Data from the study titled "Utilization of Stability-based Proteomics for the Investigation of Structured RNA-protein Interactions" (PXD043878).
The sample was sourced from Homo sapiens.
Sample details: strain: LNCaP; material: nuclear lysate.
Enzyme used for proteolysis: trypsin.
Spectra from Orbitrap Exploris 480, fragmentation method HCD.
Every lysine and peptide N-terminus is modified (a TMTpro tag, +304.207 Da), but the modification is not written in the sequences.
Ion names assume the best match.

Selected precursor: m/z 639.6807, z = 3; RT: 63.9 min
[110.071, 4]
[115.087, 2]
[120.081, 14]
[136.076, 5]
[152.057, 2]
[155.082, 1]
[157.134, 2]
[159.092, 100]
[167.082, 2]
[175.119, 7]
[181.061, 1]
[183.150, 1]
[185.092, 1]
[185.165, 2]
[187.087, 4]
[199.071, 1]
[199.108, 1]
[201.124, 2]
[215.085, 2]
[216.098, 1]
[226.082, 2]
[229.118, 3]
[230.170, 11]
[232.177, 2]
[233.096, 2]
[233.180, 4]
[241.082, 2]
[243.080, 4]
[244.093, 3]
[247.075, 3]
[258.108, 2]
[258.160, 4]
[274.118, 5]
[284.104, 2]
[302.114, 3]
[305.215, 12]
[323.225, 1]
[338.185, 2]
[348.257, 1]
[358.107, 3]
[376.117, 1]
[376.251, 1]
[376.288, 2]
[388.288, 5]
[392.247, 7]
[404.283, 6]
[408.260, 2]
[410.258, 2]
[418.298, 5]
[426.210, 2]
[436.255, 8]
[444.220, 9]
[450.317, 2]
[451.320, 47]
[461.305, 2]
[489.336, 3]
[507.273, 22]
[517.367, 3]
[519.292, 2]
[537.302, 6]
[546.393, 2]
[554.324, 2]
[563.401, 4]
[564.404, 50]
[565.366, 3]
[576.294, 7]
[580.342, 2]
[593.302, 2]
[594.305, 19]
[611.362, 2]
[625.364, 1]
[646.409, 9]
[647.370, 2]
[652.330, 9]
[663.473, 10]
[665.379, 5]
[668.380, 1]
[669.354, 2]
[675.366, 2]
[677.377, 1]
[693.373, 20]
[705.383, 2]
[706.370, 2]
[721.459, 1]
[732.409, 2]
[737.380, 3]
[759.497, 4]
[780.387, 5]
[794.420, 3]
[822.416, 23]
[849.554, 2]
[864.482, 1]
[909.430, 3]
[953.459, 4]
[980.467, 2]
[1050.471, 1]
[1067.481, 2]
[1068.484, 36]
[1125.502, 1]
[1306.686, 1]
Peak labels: y1 +K = 451.320 | y2 +L = 564.404 | y3 +V = 663.473 | y4 +W = 849.554 | b1 +S = 392.247 | b2 +N[Deamidated] = 507.273 | b3 +S = 594.305 | b4 +V = 693.373 | b5 +E = 822.416 | b6 +M = 953.459 | b7 +D = 1068.484 | y2-H2O = 546.393 | b3-H2O = 576.294 | b4-H2O = 675.366 | b7-H2O = 1050.471 | a4 = 665.379 | a5 = 794.420 | int VE-CO = 201.124 | int VE = 229.118 | int MD = 247.075 | int DW-CO = 274.118 | int DW = 302.114 | int EMD-H2O = 358.107 | int EMD = 376.117 | Imm-W = 159.092 | intact tag = 305.215
Candidate: SN[Deamidated]SVEMDWVLK
Probability: 0.99
Runners-up: none
Modifications: deamidation on N2; Chemical formula: C73[13C]14H139N15[15N]4O26S; Error: -0.4 ppm; Cleavages seen: 10 of 10; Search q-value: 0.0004; Source protein: Heterogeneous nuclear ribonucleoprotein H2 (HNRNPH2, P55795); Organism: Homo sapiens; Measured neutral mass: 1916.020 Da; Order not fixed by the main ion series: none